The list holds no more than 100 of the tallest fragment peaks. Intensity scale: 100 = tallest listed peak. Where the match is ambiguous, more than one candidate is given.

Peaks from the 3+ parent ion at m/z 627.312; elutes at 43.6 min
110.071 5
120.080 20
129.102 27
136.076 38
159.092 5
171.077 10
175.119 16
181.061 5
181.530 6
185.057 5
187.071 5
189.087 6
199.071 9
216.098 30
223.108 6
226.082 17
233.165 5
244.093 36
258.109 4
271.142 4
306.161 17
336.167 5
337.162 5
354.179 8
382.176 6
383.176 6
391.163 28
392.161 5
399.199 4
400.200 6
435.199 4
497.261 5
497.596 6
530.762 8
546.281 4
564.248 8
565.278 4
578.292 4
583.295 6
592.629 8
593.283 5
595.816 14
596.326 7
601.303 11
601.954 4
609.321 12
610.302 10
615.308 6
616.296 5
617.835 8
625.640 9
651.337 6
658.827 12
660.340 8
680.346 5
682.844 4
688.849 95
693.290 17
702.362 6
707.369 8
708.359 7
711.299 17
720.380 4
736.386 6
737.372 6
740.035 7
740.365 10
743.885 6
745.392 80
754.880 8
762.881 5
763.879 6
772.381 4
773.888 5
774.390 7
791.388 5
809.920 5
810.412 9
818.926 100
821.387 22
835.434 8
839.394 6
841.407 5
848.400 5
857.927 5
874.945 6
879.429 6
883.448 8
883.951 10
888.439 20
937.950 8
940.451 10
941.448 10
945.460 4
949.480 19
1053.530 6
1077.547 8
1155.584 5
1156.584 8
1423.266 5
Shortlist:
1. NEFLGELQKKEEEMR [99%]
Backbone bonds with an ion: 14 of 14; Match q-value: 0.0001; Neutral mass: 1878.914 Da; Residues whose order the peaks leave open: none
Identified fragments: 175.12 y1, 306.16 y2, 435.20 y3, 564.25 y4, 693.29 y5, 821.39 y6, 949.48 y7, 1077.55 y8, 595.82 y9^2+, 660.34 y10^2+, 688.85 y11^2+, 745.39 y12^2+, 497.26 y12^3+, 818.93 y13^2+, 883.45 y14^2+, 244.09 b2, 391.16 b3, 530.76 y8-NH3^2+, 651.34 y10-H2O^2+, 736.39 y12-H2O^2+, 809.92 y13-H2O^2+, 810.41 y13-NH3^2+, 226.08 b2-H2O, 216.10 a2, 187.07 GE internal, 120.08 F immonium, 497.60 y12^3+ 13C, 883.95 y14^2+ 13C

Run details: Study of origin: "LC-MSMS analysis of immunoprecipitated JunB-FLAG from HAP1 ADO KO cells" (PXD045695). The analysed material came from Homo sapiens. The sample was digested using trypsin. Which instrument and fragmentation? Orbitrap Eclipse and HCD.